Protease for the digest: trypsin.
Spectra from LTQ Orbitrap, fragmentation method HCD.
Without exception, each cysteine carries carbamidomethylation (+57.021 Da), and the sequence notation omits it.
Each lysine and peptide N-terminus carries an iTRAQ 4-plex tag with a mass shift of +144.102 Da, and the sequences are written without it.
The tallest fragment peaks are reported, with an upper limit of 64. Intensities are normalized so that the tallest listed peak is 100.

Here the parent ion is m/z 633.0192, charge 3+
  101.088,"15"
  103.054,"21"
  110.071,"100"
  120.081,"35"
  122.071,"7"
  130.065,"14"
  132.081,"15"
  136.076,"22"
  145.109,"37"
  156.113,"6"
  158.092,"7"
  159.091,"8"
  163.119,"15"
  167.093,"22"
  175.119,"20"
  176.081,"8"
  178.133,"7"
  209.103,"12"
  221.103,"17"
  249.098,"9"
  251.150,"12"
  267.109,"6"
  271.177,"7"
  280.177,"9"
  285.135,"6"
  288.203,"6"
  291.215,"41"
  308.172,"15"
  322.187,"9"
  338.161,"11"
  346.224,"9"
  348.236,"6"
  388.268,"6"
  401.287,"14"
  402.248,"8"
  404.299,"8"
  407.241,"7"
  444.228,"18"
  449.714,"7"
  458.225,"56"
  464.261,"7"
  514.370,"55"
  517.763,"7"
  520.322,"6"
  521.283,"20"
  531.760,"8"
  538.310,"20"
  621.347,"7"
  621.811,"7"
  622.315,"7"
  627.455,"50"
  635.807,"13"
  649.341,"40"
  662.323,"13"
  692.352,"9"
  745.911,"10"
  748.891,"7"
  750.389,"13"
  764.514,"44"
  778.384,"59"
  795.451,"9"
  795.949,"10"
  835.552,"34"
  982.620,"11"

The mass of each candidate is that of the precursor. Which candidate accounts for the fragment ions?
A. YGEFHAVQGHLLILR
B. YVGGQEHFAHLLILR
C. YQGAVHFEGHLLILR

B, sequence YVGGQEHFAHLLILR. Series b and y, matched ions: 11 for A, 21 for B and 11 for C.

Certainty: confident
Identified fragments: 110.071: Imm-H, 120.081: Imm-F, 136.076: Imm-Y, 145.109: tag ion, 158.092: y1-NH3+, 175.119: y1+, 209.103: int. AH, 249.098: int. EH-H2O, 251.150: int. HL, 267.109: int. EH, 271.177: y2-NH3+, 280.177: a1+, 285.135: int. HF, 288.203: y2+, 308.172: b1+, 322.187: int. AHL, 401.287: y3+, 407.241: b2+, 449.714: b7-NH3++, 458.225: b7++, 464.261: b3+, 514.370: y4+, 521.283: b4+, 531.760: b8++, 621.347: a5+, 627.455: y5+, 635.807: b10++, 649.341: b5+, 692.352: b11++, 745.911: y13++, 748.891: b12++, 750.389: a6+, 764.514: y6+, 778.384: b6+, 795.451: y14++, 795.949: y14++ isotope, 835.552: y7+, 982.620: y8+